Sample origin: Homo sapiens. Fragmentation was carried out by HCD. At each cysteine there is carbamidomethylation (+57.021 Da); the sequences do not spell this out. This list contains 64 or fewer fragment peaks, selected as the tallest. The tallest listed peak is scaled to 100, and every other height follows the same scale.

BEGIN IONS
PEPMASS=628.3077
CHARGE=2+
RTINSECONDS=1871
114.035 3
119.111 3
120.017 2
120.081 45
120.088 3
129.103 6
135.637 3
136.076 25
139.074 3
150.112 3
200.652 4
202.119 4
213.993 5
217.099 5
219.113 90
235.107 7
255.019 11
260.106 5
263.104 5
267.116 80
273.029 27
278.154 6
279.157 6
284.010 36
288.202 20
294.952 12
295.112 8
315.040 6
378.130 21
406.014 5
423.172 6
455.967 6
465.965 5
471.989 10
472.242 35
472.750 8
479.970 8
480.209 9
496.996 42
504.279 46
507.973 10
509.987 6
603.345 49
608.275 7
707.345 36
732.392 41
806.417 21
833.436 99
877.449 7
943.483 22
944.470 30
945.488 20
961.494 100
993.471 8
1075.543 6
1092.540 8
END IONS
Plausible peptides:
1. YMQTEVSELR (fairly confident)
Mods: none
Chemical formula: C53H86N14O19S
Monoisotopic mass: 1254.5914 Da
Precursor mass error: +7.5 ppm
From protein: Apoptosis-inducing factor 3 (AIFM3, Q96NN9)
Residues: 392-401
Fragment matches: 136.08 imm(Y), 260.11 int. MQ, 267.12 a2, 288.20 y2, 295.11 b2, 423.17 b3, 472.24 y8-18^2, 504.28 y4, 603.35 y5, 732.39 y6, 833.44 y7, 943.48 y8-18, 944.47 y8-17, 961.49 y8, 1092.54 y9